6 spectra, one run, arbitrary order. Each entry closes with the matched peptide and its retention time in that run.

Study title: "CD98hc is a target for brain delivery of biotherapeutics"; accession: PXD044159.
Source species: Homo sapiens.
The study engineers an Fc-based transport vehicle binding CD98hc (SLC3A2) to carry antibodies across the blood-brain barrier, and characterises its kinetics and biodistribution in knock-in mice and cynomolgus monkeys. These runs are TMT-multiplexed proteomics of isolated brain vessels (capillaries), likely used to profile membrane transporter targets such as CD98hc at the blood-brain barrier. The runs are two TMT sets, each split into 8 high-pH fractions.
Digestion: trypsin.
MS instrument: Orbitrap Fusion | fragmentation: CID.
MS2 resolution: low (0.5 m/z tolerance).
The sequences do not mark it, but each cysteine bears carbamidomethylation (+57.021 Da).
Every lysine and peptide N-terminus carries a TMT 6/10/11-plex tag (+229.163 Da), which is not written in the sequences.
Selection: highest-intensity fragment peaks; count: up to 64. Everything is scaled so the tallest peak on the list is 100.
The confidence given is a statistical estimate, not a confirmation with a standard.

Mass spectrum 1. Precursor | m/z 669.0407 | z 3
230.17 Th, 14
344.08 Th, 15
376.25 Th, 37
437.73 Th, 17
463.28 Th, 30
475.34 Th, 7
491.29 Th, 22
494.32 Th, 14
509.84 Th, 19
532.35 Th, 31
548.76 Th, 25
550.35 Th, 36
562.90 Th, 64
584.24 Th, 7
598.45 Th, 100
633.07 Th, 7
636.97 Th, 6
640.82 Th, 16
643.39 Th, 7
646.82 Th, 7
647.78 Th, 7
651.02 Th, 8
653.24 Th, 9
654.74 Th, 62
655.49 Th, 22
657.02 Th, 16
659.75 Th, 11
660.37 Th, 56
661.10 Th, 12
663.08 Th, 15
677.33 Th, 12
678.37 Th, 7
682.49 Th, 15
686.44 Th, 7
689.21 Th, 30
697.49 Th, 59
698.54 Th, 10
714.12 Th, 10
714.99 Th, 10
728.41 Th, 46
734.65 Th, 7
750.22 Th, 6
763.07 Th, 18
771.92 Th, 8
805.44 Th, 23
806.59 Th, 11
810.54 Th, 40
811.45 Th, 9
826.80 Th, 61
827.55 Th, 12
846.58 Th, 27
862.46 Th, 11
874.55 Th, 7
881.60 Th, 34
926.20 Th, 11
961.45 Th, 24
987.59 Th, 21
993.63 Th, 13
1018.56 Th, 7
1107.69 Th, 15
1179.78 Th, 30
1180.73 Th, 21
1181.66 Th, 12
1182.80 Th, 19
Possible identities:
1) YAIHCIHAIFSSK (99%)
Assignments: 376.25: y1; 437.73: b5²⁺; 463.28: y2; 494.32: b6²⁺; 509.84: y7²⁺; 532.35: y3-H2O or y12-H2O³⁺; 550.35: y3; 562.90: b7²⁺; 598.45: b8²⁺; 654.74: b9²⁺; 663.08: parent-H2O³⁺; 686.44: a4; 697.49: y4; 698.54: y4 13C; 714.99: y10²⁺; 728.41: b10²⁺; 771.92: b11²⁺ or y11²⁺; 810.54: y5; 811.45: y5 13C; 874.55: b5; 881.60: y6; 987.59: b6; 1018.56: y7
Retention time: 92.2 min

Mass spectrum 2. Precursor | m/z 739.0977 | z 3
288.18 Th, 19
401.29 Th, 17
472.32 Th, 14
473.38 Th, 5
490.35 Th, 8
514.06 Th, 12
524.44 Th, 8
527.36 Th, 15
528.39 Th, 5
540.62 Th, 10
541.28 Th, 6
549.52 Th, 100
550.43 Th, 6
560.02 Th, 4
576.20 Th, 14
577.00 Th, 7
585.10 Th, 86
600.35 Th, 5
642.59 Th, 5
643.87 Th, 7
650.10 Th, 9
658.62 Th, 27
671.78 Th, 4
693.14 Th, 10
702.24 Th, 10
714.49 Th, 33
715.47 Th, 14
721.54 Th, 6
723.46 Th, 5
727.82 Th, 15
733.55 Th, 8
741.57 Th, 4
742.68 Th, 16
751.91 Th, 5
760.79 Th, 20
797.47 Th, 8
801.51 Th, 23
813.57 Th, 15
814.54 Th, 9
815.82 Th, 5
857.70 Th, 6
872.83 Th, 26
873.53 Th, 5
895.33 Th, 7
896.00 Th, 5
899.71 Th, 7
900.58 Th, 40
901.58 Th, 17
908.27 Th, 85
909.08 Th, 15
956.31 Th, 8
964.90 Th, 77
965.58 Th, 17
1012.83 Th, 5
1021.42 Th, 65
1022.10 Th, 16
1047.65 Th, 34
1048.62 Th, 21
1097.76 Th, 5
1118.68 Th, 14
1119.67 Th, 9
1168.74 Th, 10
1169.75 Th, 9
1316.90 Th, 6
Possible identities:
1) ALITLGNNAAFSVNQAIIR (99%)
Assignments: 288.18: y2; 401.29: y3; 472.32: y4; 473.38: y4 13C; 514.06: b8²⁺; 524.44: y9²⁺; 527.36: b3; 528.39: b3 13C; 540.62: b9-H2O²⁺; 549.52: b9²⁺; 560.02: y10²⁺; 585.10: b10²⁺; 600.35: y5; 658.62: b11²⁺; 693.14: b12-H2O²⁺; 702.24: b12²⁺; 714.49: y6; 715.47: y6 13C; 723.46: b5-H2O; 741.57: b5; 742.68: b13-H2O²⁺; 813.57: y7; 814.54: y7 13C; 872.83: b15²⁺; 900.58: y8; 908.27: b16²⁺; 964.90: b17²⁺; 1021.42: b18²⁺; 1047.65: y9; 1048.62: y9 13C; 1097.76: b9; 1118.68: y10; 1119.67: y10 13C; 1168.74: b10; 1169.75: b10 13C
Retention time: 164.0 min

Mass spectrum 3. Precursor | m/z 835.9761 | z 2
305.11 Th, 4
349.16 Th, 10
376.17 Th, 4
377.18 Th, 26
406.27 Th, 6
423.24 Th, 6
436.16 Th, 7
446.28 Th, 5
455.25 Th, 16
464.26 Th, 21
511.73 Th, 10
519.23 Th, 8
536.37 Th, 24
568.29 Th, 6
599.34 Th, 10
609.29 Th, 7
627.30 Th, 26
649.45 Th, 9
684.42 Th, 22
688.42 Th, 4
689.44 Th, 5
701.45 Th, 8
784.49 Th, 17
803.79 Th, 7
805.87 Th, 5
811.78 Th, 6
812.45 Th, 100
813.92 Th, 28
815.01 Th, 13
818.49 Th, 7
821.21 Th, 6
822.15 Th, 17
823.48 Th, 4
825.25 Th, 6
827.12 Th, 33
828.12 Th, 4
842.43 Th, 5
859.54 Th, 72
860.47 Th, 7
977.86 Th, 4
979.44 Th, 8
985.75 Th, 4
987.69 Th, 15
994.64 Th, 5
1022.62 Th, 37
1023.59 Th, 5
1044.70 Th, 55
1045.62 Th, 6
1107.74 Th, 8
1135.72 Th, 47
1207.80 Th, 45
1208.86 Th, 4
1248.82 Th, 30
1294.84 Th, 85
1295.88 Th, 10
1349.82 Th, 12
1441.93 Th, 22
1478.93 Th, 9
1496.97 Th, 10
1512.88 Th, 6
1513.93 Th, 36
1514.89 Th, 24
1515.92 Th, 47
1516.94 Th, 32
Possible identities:
1) FSYGQPLILTFR (99%)
Assignments: 349.16: a1; 377.18: b1; 406.27: y3-NH3; 423.24: y3; 446.28: b2-H2O; 464.26: b2; 536.37: y4; 599.34: a3; 609.29: b3-H2O; 627.30: b3; 649.45: y5; 684.42: b4; 784.49: a5; 812.45: b5; 827.12: parent-H2O²⁺; 859.54: y7; 860.47: y7 13C; 987.69: y8; 994.64: a7; 1022.62: b7; 1023.59: b7 13C; 1044.70: y9; 1045.62: y9 13C; 1107.74: a8; 1135.72: b8; 1207.80: y10; 1208.86: y10 13C; 1248.82: b9; 1294.84: y11; 1295.88: y11 13C; 1349.82: b10; 1478.93: b11-H2O; 1496.97: b11
Retention time: 160.7 min

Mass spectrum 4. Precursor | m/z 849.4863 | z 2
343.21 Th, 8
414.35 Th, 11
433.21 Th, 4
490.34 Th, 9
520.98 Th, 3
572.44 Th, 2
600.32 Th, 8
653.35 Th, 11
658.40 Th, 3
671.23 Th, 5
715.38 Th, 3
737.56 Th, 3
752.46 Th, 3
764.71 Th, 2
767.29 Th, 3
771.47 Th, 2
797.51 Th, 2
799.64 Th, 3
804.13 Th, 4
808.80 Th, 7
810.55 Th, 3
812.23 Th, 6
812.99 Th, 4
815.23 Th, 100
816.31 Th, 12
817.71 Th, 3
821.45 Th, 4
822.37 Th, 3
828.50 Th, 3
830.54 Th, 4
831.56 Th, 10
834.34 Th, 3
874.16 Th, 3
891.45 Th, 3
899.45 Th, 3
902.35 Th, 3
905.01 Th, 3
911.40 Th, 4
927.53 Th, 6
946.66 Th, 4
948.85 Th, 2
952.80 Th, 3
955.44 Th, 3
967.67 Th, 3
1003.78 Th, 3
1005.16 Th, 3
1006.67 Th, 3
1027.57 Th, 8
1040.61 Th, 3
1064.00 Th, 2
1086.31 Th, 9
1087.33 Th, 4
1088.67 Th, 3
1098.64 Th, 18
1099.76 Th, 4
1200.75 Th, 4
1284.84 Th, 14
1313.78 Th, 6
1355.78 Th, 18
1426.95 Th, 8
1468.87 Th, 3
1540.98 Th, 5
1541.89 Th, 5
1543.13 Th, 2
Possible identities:
1) LAWAQQLCLLPR (99%)
Assignments: 343.21: b1; 414.35: b2; 572.44: a3; 600.32: b3; 653.35: b4-H2O; 658.40: y5; 899.45: y7; 927.53: b6; 1027.57: y8; 1040.61: b7; 1098.64: y9; 1099.76: y9 13C; 1200.75: b8; 1284.84: y10; 1313.78: b9; 1355.78: y11; 1426.95: b10
Retention time: 166.0 min

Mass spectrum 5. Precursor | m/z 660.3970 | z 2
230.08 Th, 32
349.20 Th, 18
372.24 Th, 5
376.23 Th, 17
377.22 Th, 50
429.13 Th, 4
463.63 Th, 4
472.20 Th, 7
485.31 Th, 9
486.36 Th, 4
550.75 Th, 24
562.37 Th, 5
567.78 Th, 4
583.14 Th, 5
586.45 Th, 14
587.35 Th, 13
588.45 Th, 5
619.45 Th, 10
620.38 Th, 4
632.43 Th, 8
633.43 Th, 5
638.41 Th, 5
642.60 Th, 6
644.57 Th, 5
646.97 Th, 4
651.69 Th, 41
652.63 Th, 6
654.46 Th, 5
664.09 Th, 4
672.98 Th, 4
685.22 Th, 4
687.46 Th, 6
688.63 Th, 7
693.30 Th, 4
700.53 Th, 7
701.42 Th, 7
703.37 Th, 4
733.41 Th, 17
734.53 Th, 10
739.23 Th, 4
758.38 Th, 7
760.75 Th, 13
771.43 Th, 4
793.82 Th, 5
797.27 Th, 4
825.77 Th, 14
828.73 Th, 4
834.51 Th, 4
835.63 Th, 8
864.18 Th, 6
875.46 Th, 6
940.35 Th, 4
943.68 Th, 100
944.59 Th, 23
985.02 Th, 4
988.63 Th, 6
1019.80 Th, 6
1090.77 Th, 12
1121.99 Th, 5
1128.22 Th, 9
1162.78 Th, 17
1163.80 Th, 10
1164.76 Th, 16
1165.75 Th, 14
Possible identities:
1) FPINGWK (99%)
Assignments: 349.20: a1; 376.23: y1; 377.22: b1; 562.37: y2; 587.35: b3; 588.45: b3 13C; 619.45: y3; 620.38: y3 13C; 651.69: parent-H2O²⁺; 701.42: b4; 733.41: y4; 734.53: y4 13C; 758.38: b5; 943.68: y6
Retention time: 119.7 min

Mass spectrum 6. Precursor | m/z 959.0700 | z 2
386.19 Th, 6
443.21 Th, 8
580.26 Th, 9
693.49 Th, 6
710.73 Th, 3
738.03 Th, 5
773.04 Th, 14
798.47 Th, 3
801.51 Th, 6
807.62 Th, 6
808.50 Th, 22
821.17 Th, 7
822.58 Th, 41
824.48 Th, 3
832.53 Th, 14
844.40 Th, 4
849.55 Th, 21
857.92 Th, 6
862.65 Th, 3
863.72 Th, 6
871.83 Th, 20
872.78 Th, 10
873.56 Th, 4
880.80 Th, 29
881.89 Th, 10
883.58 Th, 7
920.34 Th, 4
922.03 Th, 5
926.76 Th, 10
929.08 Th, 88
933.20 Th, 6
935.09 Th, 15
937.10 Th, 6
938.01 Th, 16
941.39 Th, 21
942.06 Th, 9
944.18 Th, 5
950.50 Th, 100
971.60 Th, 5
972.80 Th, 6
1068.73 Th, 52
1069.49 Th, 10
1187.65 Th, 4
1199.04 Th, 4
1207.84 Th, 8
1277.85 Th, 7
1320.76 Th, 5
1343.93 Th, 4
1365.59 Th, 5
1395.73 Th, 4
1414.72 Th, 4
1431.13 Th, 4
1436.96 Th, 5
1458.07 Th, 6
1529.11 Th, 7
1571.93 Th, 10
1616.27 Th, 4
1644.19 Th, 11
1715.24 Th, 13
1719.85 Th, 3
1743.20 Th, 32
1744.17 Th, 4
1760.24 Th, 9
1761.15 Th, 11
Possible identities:
1) VGGHLRPGIVQSGGVVR (99%)
Assignments: 386.19: b2; 443.21: b3; 580.26: b4; 693.49: b5; 738.03: y14²⁺; 773.04: b14²⁺; 801.51: y8; 822.58: b15²⁺; 832.53: b6-NH3; 849.55: b6; 950.50: parent-H2O²⁺; 971.60: y10; 1068.73: y11; 1207.84: y12-NH3; 1320.76: y13-NH3; 1343.93: b11; 1431.13: b12; 1458.07: y14-NH3; 1571.93: y16-NH3; 1644.19: b15; 1743.20: b16; 1744.17: b16 13C
Retention time: 50.5 min